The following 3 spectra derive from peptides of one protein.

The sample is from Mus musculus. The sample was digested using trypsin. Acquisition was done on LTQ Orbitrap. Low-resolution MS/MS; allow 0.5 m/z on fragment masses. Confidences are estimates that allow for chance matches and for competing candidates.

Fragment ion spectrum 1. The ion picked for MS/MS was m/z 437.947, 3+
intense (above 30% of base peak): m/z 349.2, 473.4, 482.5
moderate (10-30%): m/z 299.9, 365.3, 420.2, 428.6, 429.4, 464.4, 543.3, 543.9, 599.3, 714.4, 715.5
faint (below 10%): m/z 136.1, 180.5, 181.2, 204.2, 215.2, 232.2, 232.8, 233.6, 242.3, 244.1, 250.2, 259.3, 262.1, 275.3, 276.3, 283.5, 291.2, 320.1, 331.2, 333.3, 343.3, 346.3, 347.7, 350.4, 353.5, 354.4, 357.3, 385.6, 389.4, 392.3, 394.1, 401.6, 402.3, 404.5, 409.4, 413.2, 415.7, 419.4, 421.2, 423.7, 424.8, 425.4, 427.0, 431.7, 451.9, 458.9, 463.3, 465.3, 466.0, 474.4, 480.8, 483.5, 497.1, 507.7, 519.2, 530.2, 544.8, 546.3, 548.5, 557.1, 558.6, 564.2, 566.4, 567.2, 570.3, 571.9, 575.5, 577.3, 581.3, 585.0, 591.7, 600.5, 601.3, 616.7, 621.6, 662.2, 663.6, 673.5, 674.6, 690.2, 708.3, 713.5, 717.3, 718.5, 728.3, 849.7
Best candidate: LR[Label:13C(6)]LPLDK[Label:13C(6)]DPAR[Label:13C(6)]
Posterior probability: 0.99
Peak assignments:
| m/z | ion |
|---|---|
| 482.5 | b8²⁺ |
| 349.2 | y3 |
| 473.4 | b8-H2O²⁺ |
| 714.4 | b6 |
| 464.4 | y4 |
| 599.3 | b5 |
| 715.5 | b6 M+1 |
| 299.9 | y5²⁺ |
| 424.8 | b7²⁺ |
| 389.4 | b3 |
| 600.5 | b5 M+1 |
| 181.2 | y1 |
| 350.4 | y3 M+1 |
| 713.5 | y6 |
| 465.3 | y4 M+1 |

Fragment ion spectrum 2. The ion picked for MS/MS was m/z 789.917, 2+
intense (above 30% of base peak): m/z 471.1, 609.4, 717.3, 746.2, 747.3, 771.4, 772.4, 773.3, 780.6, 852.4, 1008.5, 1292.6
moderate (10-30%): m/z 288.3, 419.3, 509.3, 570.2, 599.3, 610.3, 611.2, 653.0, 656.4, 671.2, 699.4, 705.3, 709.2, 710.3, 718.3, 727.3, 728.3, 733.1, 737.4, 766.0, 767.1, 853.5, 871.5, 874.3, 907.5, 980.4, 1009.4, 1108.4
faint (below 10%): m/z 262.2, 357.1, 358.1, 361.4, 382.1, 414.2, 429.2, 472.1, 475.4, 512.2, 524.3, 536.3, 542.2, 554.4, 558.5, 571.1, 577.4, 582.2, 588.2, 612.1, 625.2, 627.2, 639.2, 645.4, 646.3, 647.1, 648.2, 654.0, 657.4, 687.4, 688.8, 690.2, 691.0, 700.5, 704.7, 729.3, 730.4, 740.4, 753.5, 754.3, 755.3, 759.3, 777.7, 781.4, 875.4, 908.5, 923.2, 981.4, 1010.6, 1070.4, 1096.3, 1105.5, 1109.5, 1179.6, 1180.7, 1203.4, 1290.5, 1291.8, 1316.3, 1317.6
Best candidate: AQAEAQQPVFNTLR[Label:13C(6)]
Posterior probability: 0.99
Peak assignments:
| m/z | ion |
|---|---|
| 852.4 | y7 |
| 471.1 | b5 |
| 780.6 | prec-H2O²⁺ |
| 727.3 | b7 |
| 980.4 | y8 |
| 853.5 | y7 M+1 |
| 709.2 | b7-H2O |
| 737.4 | y6-H2O |
| 656.4 | y5 |
| 509.3 | y4 |
| 1108.4 | y9 |
| 728.3 | b7 M+1 |
| 599.3 | b6 |
| 1179.6 | y10 |
| 981.4 | y8 M+1 |
| 1109.5 | y9 M+1 |
| 582.2 | b6-NH3 |
| 472.1 | b5 M+1 |
| 657.4 | y5 M+1 |
| 639.2 | y5-NH3 |
| 1180.7 | y10 M+1 |
| 1070.4 | b10 |
| 382.1 | b4-H2O |

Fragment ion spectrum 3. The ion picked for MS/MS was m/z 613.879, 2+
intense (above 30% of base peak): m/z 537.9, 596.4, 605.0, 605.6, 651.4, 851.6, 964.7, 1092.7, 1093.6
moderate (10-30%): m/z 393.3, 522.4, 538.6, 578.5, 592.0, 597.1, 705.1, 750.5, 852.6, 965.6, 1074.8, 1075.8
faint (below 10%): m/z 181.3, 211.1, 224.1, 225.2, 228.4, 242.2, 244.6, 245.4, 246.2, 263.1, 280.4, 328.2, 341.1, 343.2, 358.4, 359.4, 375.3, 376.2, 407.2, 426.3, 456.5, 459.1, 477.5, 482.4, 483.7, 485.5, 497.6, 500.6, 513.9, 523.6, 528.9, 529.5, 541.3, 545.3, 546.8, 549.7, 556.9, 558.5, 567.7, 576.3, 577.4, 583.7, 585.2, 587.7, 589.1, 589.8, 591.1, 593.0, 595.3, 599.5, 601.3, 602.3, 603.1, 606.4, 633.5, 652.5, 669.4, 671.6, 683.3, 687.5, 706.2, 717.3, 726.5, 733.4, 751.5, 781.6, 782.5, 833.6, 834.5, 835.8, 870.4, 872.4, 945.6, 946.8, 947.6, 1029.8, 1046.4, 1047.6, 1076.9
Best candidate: K[Label:13C(6)]QITVEELVR[Label:13C(6)]
Posterior probability: 0.99
Peak assignments:
| m/z | ion |
|---|---|
| 964.7 | y8 |
| 1092.7 | y9 |
| 605.0 | prec-H2O²⁺ |
| 851.6 | y7 |
| 537.9 | y9-H2O²⁺ |
| 1093.6 | y9 M+1 |
| 651.4 | y5 |
| 522.4 | y4 |
| 965.6 | y8 M+1 |
| 750.5 | y6 |
| 852.6 | y7 M+1 |
| 393.3 | y3 |
| 1074.8 | y9-H2O |
| 246.2 | b2-NH3 |
| 576.3 | b5 |
| 245.4 | b2-H2O |
| 652.5 | y5 M+1 |
| 751.5 | y6 M+1 |
| 358.4 | b3-H2O |
| 523.6 | y4 M+1 |
| 181.3 | y1 |
| 558.5 | b5-H2O |
| 477.5 | b4 |
| 375.3 | y3-H2O |
| 687.5 | b6-H2O |
| 833.6 | y7-H2O |

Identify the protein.
Plectin (Plec, Q9QXS1).